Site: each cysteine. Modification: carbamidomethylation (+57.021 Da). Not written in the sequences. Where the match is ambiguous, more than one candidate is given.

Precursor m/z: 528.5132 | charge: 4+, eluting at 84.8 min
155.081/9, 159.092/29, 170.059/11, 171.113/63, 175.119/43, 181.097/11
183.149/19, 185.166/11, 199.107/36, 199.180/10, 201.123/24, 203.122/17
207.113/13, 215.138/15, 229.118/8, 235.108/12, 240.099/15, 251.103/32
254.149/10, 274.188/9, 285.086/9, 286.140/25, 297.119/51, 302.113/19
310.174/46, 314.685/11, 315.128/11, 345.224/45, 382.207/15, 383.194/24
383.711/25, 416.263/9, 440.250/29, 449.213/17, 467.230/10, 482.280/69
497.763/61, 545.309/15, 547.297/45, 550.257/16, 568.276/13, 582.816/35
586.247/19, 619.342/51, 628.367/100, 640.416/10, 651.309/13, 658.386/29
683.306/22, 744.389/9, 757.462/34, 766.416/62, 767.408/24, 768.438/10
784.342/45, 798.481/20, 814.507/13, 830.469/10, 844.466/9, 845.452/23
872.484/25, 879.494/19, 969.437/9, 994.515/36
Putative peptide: TPPGGGTTDYAVDIFHHAVR
Certainty: very strong
Modified residues: none
Chemical formula: C94H139N27O29
Monoisotopic mass: 2110.0232 Da
Matched intensity: 56%
Backbone bonds with an ion: 14 of 19
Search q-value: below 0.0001
From protein: NAD-dependent epimerase/dehydratase (Rmet_4804, Q1LDW0)
Location: 182-201
Measured neutral mass: 2110.024 Da
Labelled peaks:
- 155.081: int PG
- 171.113: a2
- 175.119: y1
- 181.097: b2-H2O
- 199.107: b2
- 201.123: int DI-CO
- 207.113: int YA-CO
- 229.118: int DI
- 235.108: int YA
- 274.188: y2
- 286.140: int AVD
- 310.174: y5²⁺
- 345.224: y3
- 383.711: y6²⁺
- 440.250: y7²⁺
- 449.213: b6-H2O
- 467.230: b6
- 482.280: y4
- 497.763: y8²⁺
- 547.297: y9²⁺
- 550.257: b7-H2O
- 568.276: b7
- 582.816: y10²⁺
- 619.342: y5
- 651.309: b8-H2O
- 766.416: y6
- 784.342: b9
- 879.494: y7
- 994.515: y8

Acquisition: This sample is of Cupriavidus metallidurans CH34 origin. The digesting enzyme was trypsin. Precursors were fragmented using HCD; instrument: Orbitrap Exploris 480.